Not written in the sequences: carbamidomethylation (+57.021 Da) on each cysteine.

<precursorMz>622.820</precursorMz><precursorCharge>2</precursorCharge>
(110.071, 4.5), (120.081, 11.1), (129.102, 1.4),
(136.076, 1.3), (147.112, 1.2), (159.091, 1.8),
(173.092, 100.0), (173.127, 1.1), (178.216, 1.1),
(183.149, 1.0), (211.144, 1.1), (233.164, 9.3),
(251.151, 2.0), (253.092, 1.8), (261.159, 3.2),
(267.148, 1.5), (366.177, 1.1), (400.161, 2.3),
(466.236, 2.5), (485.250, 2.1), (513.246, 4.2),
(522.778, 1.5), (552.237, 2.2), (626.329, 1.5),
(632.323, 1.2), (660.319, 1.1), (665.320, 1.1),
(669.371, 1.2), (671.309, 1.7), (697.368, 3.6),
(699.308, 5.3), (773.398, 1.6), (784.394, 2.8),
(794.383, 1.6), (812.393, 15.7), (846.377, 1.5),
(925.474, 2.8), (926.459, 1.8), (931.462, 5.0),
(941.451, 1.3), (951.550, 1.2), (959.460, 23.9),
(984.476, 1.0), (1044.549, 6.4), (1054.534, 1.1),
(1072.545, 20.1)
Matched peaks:
mz,ion
173.09,y(2)
984.48,y(9)
261.16,b(2)
697.37,b(6)
812.39,b(7)
959.46,b(8)
1072.55,b(9)
794.38,b(7)-H2O
941.45,b(8)-H2O
1054.53,b(9)-H2O
233.16,a(2)
669.37,a(6)
784.39,a(7)
931.46,a(8)
1044.55,a(9)
183.15,internal IP-CO
211.14,internal IP
251.15,internal LH
253.09,internal HD
366.18,internal LHD
400.16,internal HDF
513.25,internal LHDF
110.07,Imm-H
120.08,Imm-F
Sequence: FLGELHDFIPG (0.99)
PTMs: none
Chemical formula: C60H85N13O16
Bond coverage: 5 of 10
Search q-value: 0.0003
Neutral mass: 1243.625 Da
Specificity: one end was not made by the enzyme
Residues the ladder does not order: F1-L2, G3-H6, P10-G11

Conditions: The sample: run type: standard; material: synthetic tryptic peptide pool. Tandem mass spectra were obtained on Orbitrap Fusion ETD by means of HCD fragmentation. No biological sample was used; the peptides were synthesised.